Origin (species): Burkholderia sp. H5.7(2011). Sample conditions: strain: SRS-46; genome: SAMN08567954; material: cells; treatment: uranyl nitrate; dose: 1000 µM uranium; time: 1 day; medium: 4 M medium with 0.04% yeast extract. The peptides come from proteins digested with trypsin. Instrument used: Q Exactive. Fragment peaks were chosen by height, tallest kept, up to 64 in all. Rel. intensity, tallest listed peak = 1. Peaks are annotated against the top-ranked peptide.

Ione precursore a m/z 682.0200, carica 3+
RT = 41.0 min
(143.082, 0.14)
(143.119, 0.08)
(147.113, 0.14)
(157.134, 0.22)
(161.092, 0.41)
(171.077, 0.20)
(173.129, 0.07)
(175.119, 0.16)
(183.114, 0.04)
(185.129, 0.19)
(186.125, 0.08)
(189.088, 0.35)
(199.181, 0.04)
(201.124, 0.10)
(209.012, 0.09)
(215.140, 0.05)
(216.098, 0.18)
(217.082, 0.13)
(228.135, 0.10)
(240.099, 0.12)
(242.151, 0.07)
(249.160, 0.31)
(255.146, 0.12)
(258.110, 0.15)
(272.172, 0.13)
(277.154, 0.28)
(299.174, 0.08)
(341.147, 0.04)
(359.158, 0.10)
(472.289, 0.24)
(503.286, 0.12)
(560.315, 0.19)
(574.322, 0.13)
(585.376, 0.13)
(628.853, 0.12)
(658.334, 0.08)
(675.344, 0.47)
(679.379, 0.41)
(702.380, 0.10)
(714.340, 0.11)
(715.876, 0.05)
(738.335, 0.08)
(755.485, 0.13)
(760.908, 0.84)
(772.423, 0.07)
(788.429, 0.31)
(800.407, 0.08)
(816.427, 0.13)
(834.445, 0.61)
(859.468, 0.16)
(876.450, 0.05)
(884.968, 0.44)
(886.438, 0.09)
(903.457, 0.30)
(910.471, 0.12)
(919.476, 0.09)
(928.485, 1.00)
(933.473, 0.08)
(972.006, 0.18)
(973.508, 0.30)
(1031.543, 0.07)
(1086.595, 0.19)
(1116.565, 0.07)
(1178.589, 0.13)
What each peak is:
y1 +K: 147.113
y5: 503.286
y6 +A: 574.322
y7 +Q: 702.380
y8 +N: 816.427
y9 +S: 903.457
y11 +NV: 1116.565
b2 +[Carbamidomethyl]-SA: 216.098
b6: 714.340
b8 +IT: 928.485
y9-NH3: 886.438
b8-H2O: 910.471
internal AGE-H2O: 240.099
internal AGE: 258.110
Call: [Carbamidomethyl]-SALEQQITNVSNQAGEAVK
Confidence: 55%
Runners-up: SALE[Carbamidomethyl]QQITNVSNQAGEAVK (5%)
The fragments leave the site open.